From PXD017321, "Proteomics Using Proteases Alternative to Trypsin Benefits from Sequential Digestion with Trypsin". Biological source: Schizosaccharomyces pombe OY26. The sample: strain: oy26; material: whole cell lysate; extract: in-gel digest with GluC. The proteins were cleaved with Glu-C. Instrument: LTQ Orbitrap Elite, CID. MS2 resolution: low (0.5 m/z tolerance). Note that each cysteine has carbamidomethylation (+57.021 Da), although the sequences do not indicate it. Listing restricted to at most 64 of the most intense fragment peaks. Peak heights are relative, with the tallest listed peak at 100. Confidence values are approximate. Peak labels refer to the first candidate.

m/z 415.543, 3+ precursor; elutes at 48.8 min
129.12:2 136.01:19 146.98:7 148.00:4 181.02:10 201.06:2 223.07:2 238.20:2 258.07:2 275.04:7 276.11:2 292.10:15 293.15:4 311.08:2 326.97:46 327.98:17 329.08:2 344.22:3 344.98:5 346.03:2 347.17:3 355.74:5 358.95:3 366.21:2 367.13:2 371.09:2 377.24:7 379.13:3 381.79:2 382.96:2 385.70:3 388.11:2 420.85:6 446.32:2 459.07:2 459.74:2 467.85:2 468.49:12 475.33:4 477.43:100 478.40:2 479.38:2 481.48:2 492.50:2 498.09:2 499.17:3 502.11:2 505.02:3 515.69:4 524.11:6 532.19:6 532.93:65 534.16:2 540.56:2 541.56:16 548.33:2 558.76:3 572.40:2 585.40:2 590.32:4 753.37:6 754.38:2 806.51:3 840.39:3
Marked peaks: 347.17 -> y3 | 475.33 -> y4 | 590.32 -> y5 | 753.37 -> y6 | 840.39 -> y7 | 420.85 -> y7++ | 477.43 -> y8++ | 541.56 -> y9++ | 292.10 -> b2 | 385.70 -> b6++ | 468.49 -> y8-H2O++ | 136.01 -> imm Y | 754.38 -> y6 isotope
Leading candidate: YQLSYDKAKE
Probability correct: 0.99
Elemental formula: C56H85N13O19 | Intensity explained: 42% | Bond coverage: 7 of 9 | Precursor neutral mass: 1243.607 Da | Order not fixed by the main ion series: A8-E10